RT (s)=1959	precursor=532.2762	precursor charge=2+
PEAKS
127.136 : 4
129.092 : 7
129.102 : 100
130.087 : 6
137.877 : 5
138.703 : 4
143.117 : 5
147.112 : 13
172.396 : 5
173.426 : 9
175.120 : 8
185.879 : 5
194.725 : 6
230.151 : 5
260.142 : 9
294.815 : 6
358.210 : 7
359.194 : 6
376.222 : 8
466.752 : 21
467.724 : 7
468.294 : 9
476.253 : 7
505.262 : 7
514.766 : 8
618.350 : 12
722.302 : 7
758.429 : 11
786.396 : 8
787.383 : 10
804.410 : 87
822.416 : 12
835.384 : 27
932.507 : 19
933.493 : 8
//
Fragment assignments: 129.102 y1-H2O; 130.087 y1-NH3; 147.112 y1; 230.151 y2-H2O; 260.142 b2; 358.210 y3-H2O; 359.194 y3-NH3; 376.222 y3; 466.752 y8++; 505.262 y4; 618.350 y5; 786.396 y7-H2O; 787.383 y7-NH3; 804.410 y7; 932.507 y8
Rank 1: MKGELEQTK 99%
PTMs: none
Molecular formula: C44H78N12O16S
Calculated monoisotopic mass: 1062.5379 Da
Explained intensity: 66%
Measured neutral mass: 1062.538 Da

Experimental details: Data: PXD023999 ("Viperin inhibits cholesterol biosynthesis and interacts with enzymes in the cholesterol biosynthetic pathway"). organism=Homo sapiens. Recorded for this sample: strain: HEK293T; material: cells; genotype: 3x-FLAG empty vector; treatment: anti-FLAG pull-down; extract: anti-FLAG immunoprecipitation. Peptides were produced with trypsin as the protease. Acquisition: HCD on Orbitrap Fusion.